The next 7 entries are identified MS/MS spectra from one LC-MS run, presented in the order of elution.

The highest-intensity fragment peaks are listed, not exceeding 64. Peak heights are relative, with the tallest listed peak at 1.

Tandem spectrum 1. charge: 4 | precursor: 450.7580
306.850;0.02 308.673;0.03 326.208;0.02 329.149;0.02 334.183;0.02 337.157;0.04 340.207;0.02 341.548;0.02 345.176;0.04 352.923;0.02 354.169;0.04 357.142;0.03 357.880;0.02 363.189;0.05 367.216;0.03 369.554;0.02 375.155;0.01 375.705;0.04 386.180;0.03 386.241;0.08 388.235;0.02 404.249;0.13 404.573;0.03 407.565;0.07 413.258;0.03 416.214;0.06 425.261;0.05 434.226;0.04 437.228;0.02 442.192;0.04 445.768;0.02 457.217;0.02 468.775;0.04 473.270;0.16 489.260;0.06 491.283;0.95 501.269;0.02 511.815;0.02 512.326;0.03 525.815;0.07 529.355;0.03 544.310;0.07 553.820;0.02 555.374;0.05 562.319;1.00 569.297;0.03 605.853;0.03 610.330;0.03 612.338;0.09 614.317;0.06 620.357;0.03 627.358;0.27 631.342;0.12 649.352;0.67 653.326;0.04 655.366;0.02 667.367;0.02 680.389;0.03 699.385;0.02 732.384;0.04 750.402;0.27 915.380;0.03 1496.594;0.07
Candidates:
#1 EAARRIKPQTSASEKK: 90%
Modified residues: none
Molecular formula: C75H134N26O25
From protein: Peroxiredoxin-like 2A (Cadr_000009044, A0A5N4DKZ2)
Protein's organism: Camelus dromedarius
Residues the ladder does not order: E1-K7, P8-Q9, E14-K16
Labelled peaks:
340.21  b6-H2O²⁺
345.18  int(SEK)
375.71  y7²⁺
386.24  y3-H2O
404.25  y3
413.26  b7²⁺
416.21  int(ASEK)
473.27  y4-H2O
491.28  y4
525.82  b9²⁺
544.31  y5-H2O
562.32  y5
631.34  y6-H2O
649.35  y6
655.37  b12²⁺
680.39  b6-NH3
732.38  y7-H2O
750.40  y7

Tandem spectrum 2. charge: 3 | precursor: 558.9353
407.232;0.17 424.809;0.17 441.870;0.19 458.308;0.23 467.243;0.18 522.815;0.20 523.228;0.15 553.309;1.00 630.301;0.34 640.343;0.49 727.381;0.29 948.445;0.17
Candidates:
#1 RFYYSSGSSSPTHAK: 90%
Modified residues: none
Molecular formula: C74H107N21O24
From protein: Claudin-11 (Claudin-11, A0A5N4EK57)
Protein's organism: Camelus dromedarius
Residues the ladder does not order: R1-Y3, S5-S8, P11-K15
Labelled peaks:
467.24  b3
553.31  y5
630.30  b4
640.34  y6
727.38  y7

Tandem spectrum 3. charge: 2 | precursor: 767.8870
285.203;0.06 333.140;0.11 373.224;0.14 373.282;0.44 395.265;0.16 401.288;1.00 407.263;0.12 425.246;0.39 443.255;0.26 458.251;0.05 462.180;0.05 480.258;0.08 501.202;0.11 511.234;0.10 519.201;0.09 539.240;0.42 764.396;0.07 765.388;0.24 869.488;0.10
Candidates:
#1 KRKQNDVFGEADQ: 90%
Modified residues: none
Molecular formula: C64H103N21O23
From protein: Rab GDP dissociation inhibitor (Cadr_000002464, A0A5N4C2A3)
Protein's organism: Camelus dromedarius
Residues the ladder does not order: K1-R2, K3-V7, A11-Q13
Labelled peaks:
285.20  b2
333.14  y3
462.18  y4
519.20  y5
869.49  b7

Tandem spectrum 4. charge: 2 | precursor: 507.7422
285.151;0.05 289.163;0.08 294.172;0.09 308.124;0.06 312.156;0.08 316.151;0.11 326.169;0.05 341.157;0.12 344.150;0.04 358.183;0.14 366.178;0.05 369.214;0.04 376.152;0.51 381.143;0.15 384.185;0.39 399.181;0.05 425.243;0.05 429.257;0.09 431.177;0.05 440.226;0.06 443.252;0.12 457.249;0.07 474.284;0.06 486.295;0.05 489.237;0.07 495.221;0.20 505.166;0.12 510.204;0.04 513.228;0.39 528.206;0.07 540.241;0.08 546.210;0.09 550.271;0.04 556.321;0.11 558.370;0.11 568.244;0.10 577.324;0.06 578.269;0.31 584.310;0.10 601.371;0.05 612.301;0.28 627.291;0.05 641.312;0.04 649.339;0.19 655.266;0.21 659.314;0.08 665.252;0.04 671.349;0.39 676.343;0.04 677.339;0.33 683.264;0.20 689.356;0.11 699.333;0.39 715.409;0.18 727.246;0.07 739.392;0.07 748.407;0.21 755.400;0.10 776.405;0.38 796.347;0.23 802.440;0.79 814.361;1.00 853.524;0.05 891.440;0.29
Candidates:
#1 SIDSVEDHL: 99%
Modified residues: none
Molecular formula: C42H67N11O18
From protein: Peroxiredoxin-6 (Cadr_000024370, A0A5N4CNM0)
Protein's organism: Camelus dromedarius
Residues the ladder does not order: S1-I2, D7-L9
Labelled peaks:
316.15  b3
366.18  y3-H2O
384.19  y3
431.18  int(DSVE)
495.22  y4-H2O
513.23  y4
612.30  y5
699.33  y6
796.35  y7-H2O
814.36  y7

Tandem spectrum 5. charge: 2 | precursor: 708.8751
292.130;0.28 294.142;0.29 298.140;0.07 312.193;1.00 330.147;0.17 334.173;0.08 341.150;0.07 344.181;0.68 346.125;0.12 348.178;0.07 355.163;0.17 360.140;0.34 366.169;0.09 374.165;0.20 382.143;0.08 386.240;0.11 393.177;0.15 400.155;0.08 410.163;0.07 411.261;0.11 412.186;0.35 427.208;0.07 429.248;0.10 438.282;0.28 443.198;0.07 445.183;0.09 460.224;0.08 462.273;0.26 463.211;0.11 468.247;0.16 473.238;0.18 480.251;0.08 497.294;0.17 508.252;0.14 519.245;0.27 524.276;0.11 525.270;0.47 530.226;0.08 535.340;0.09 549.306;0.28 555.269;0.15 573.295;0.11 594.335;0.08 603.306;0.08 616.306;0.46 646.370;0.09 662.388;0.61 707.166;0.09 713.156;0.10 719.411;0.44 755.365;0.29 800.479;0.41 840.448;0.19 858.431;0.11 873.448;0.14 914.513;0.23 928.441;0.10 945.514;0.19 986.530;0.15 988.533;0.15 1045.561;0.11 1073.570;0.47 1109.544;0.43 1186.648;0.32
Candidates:
#1 TVKGYLGPEQLPD: 99%
Modified residues: none
Molecular formula: C64H101N15O21
From protein: Malate dehydrogenase (Cadr_000023726, A0A5N4CXG3)
Protein's organism: Camelus dromedarius
Residues the ladder does not order: T1-G4, P8-E9, P12-D13
Labelled peaks:
312.19  b3-NH3
344.18  y3
355.16  int(PEQ)
386.24  b4
412.19  int(GPEQ)
462.27  int(KGYL)
468.25  int(PEQL)
549.31  b5
662.39  b6
719.41  b7
755.37  y7
945.51  b9
1073.57  b10
1186.65  b11

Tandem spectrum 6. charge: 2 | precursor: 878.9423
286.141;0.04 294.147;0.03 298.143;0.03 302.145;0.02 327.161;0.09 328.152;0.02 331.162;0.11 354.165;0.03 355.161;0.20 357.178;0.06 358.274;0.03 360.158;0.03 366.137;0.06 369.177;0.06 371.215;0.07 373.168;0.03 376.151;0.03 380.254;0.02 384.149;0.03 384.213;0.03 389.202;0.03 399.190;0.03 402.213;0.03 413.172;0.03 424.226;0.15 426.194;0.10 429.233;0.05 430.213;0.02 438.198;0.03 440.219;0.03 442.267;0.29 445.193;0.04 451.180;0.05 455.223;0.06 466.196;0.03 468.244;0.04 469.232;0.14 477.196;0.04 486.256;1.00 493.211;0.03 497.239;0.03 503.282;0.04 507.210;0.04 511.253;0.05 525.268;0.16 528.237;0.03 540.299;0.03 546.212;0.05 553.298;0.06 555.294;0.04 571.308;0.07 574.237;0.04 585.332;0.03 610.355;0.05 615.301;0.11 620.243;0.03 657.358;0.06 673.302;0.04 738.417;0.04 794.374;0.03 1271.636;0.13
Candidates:
#1 LKEAPAQEQFEPEQL: 90%
Modified residues: none
Molecular formula: C78H121N19O27
From protein: G protein-regulated inducer of neurite outgrowth 3 (Cadr_000002025, A0A5N4EF95)
Protein's organism: Camelus dromedarius
Residues the ladder does not order: L1-A4, P5-A6, E8-F10, E13-L15
Labelled peaks:
298.14  int(EAP)
355.16  int(PEQ)
369.18  int(EAPA)
389.20  y3
442.27  b4
468.24  y4-H2O
469.23  y4-NH3
486.26  y4
610.36  b6
615.30  y5
738.42  b7
1271.64  b11

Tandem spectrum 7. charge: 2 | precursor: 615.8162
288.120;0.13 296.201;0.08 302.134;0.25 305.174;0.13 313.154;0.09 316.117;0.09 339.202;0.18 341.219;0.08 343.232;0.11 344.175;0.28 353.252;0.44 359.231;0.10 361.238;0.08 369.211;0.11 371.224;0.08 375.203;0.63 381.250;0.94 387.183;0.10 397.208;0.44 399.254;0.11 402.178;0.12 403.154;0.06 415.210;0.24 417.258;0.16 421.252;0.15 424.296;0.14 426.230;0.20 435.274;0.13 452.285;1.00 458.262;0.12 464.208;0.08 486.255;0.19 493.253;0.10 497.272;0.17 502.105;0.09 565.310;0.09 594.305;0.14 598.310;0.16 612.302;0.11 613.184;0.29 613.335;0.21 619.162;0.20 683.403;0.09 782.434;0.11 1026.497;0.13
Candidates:
#1 SPQLATLADEVS: 90%
Modified residues: none
Molecular formula: C52H87N13O21
From protein: Microtubule-associated protein (Cadr_000019613, A0A5N4D0Z7)
Protein's organism: Camelus dromedarius
Residues the ladder does not order: S1-Q3, L7-A8, D9-E10, V11-S12
Labelled peaks:
313.15  b3
426.23  b4
497.27  b5
598.31  b6
782.43  b8
1026.50  b10

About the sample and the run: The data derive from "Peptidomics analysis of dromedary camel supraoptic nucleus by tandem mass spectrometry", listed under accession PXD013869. The sample material stems from Camelus dromedarius. Conditions of this sample: run type: fraction series; material: supraoptic nucleus; setting: winter; extract: aqueous 2,5-dihydroxybenzoic acid extract, C18 HPLC fraction. Take into account that no protease digestion was applied to these peptides. The mass spectrometer used for acquisition was impact HD.